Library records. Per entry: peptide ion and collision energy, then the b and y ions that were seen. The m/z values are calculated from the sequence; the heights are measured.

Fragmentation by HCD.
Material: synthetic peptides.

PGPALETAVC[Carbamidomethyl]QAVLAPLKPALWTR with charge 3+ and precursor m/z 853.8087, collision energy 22
155.081 8 b2
175.119 12 y1
323.171 27 b4
436.255 50 b5
436.261 50 y7²⁺
541.329 33 y9²⁺
565.298 38 b6
576.848 22 y10²⁺
666.346 10 b7
737.383 18 b8
743.420 28 y6
836.451 17 b9
862.487 17 y15²⁺
912.022 46 y16²⁺
947.540 24 y17²⁺
998.064 49 y18²⁺
1062.585 100 y19²⁺
1081.652 59 y9
1119.127 22 y20²⁺

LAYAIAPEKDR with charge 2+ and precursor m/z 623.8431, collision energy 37
175.119 36 y1
185.128 36 b2
290.146 4 y2
322.672 16 y5²⁺
348.192 56 b3
358.190 13 y6²⁺
414.732 4 y7²⁺
418.241 16 y3
419.229 28 b4
450.251 8 y8²⁺
531.783 9 y9²⁺
547.283 6 y4
567.301 3 y10²⁺
644.336 99 y5
715.373 100 y6
828.457 65 y7
829.445 16 b8
899.495 56 y8
1062.558 26 y9
1072.567 2 b10
1133.595 9 y10

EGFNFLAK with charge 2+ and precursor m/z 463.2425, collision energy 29
147.113 47 y1
187.071 7 b2
218.150 100 y2
296.676 1 y5²⁺
331.234 51 y3
370.211 8 y6²⁺
398.721 1 y7²⁺
448.183 1 b4
478.302 53 y4
592.345 47 y5
739.414 15 y6
796.435 13 y7

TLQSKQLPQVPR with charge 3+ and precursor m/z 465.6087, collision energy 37
175.119 10 y1
215.139 10 b2
272.172 21 y2
298.679 11 y5²⁺
343.198 3 b3
371.240 13 y3
430.230 2 b4
483.298 2 y8²⁺
499.299 18 y4
558.325 2 b5
596.352 100 y5
686.383 7 b6
709.436 22 y6
799.467 1 b7
837.494 20 y7
965.589 6 y8
1052.621 3 y9

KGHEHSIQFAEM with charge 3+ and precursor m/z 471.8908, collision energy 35
150.058 100 y1
186.124 2 b2
279.101 3 y2
295.146 1 b5²⁺
323.183 2 b3
338.662 7 b6²⁺
350.138 1 y3
395.204 13 b7²⁺
452.225 3 b4
459.233 85 b8²⁺
532.767 31 b9²⁺
568.286 13 b10²⁺
589.284 4 b5
632.807 2 b11²⁺
676.316 3 b6
789.400 8 b7
917.459 7 b8
1064.527 1 b9
1135.564 1 b10

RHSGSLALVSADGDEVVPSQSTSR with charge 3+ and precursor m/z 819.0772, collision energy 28
175.119 9 y1
355.191 11 b7²⁺
381.691 21 y7²⁺
411.733 9 b8²⁺
431.225 4 y8²⁺
450.231 4 y4
461.267 7 b9²⁺
525.253 5 b5
578.289 3 y5
597.815 6 b12²⁺
602.794 5 y11²⁺
665.321 4 y6
683.839 15 b14²⁺
709.374 11 b7
748.360 60 b15²⁺
762.374 100 y7
797.895 32 b16²⁺
822.458 14 b8
847.429 17 b17²⁺
861.442 34 y8
921.526 22 b9
960.511 11 y9
1003.500 8 b20²⁺
1089.553 5 y10
1194.623 4 b12
1204.580 12 y11
1376.629 7 y13
1495.714 4 b15
1534.698 5 y15
1693.850 6 b17

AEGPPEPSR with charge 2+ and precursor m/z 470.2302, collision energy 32
175.119 3 y1
201.087 19 b2
258.108 6 b3
262.151 1 y2
293.153 11 y5²⁺
341.680 57 y6²⁺
355.161 1 b4
359.204 27 y3
370.190 6 y7²⁺
434.712 1 y8²⁺
452.214 1 b5
488.246 7 y4
581.257 1 b6
585.299 100 y5
682.352 14 y6
739.373 51 y7
868.416 1 y8

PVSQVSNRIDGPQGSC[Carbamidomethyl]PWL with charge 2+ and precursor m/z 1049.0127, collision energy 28
197.128 13 b2
318.181 19 y2
412.219 16 b4
415.234 100 y3
511.287 10 b5
575.265 20 y4
689.857 5 b13²⁺
761.884 5 b15²⁺
841.899 6 b16²⁺
868.464 10 b8
944.429 8 y8
981.548 14 b9
1001.451 9 y9
1096.575 49 b10
1153.596 13 b11
1378.707 17 b13
1435.729 6 b14
1499.706 5 y13
1522.761 10 b15
1586.738 13 y14
1682.792 26 b16
1685.806 6 y15

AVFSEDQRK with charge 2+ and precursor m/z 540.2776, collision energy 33
147.113 6 y1
171.113 42 b2
303.214 3 y2
318.181 7 b3
338.175 4 y5²⁺
381.691 23 y6²⁺
405.213 2 b4
431.272 37 y3
455.225 100 y7²⁺
504.759 15 y8²⁺
534.256 1 b5
546.299 16 y4
649.283 1 b6
675.342 23 y5
762.374 68 y6
909.442 88 y7
933.442 2 b8
1008.511 2 y8

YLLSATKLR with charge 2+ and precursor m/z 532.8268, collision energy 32
175.119 21 y1
277.155 61 b2
288.203 5 y2
294.695 3 y5²⁺
338.211 14 y6²⁺
390.239 3 b3
394.753 38 y7²⁺
416.298 5 y3
451.295 21 y8²⁺
477.271 3 b4
517.346 17 y4
588.383 20 y5
675.415 81 y6
788.499 100 y7
901.583 9 y8

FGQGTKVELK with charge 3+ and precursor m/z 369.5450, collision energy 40
147.113 100 y1
205.097 10 b2
260.197 61 y2
308.705 4 y5²⁺
389.239 13 y3
488.308 27 y4
616.403 10 y5
774.472 19 y7

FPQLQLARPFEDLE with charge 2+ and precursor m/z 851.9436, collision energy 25
148.060 5 y1
245.128 8 b2
261.145 6 y2
373.187 14 b3
376.171 2 y3
477.780 1 b8²⁺
486.271 16 b4
505.214 3 y4
526.306 1 b9²⁺
614.330 14 b5
652.282 1 y5
664.362 11 b11²⁺
721.875 52 b12²⁺
727.414 12 b6
729.883 5 y12²⁺
749.335 35 y6
778.409 100 y13²⁺
778.417 100 b13²⁺
798.451 9 b7
905.436 19 y7
954.552 38 b8
976.473 24 y8
1051.605 1 b9
1089.557 21 y9
1198.673 4 b10
1217.616 22 y10
1327.716 3 b11
1330.700 16 y11
1442.743 4 b12
1458.759 9 y12
1555.812 2 y13
1555.827 2 b13